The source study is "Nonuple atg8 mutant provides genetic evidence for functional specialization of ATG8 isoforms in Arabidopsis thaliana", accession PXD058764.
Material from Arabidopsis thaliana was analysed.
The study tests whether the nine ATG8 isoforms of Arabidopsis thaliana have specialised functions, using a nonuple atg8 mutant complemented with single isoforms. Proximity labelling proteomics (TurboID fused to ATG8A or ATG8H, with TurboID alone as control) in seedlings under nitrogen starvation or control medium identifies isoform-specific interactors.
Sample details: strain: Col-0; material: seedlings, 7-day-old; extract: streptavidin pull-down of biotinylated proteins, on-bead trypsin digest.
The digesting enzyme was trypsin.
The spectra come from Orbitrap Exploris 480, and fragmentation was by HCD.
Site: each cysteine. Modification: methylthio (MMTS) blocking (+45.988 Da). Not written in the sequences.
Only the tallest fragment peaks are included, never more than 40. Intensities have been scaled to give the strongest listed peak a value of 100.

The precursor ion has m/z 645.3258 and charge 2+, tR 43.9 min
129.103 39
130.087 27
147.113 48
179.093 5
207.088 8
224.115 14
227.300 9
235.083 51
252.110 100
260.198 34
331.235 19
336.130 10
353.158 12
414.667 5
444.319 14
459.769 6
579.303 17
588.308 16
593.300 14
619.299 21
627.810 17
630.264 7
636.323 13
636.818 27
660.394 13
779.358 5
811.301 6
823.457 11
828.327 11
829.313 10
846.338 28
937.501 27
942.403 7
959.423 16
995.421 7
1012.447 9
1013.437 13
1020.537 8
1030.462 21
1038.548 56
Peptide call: NHTNYSELALK, probability 99%
Chemical formula: C56H88N16O19; Calculated monoisotopic mass: 1288.6412 Da; Precursor mass error: -3.2 ppm; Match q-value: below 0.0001; Neutral mass: 1288.637 Da; Order taken from the database: S6-E7
Ion assignments:
y1-H2O: 129.103
y1-NH3: 130.087
y1: 147.113
a2: 224.115
b2-NH3: 235.083
b2: 252.110
y2: 260.198
y3: 331.235
b3-NH3: 336.130
b3: 353.158
b7-H2O++: 414.667
y4: 444.319
y10-H2O++: 579.303
y10++: 588.308
b5: 630.264
p-H2O++: 636.323
p-NH3++: 636.818
y6: 660.394
y7: 823.457
b7-H2O: 828.327
b7-NH3: 829.313
b7: 846.338
y8: 937.501
b8-NH3: 942.403
b8: 959.423
b9-H2O: 1012.447
b9-NH3: 1013.437
y9-H2O: 1020.537
b9: 1030.462
y9: 1038.548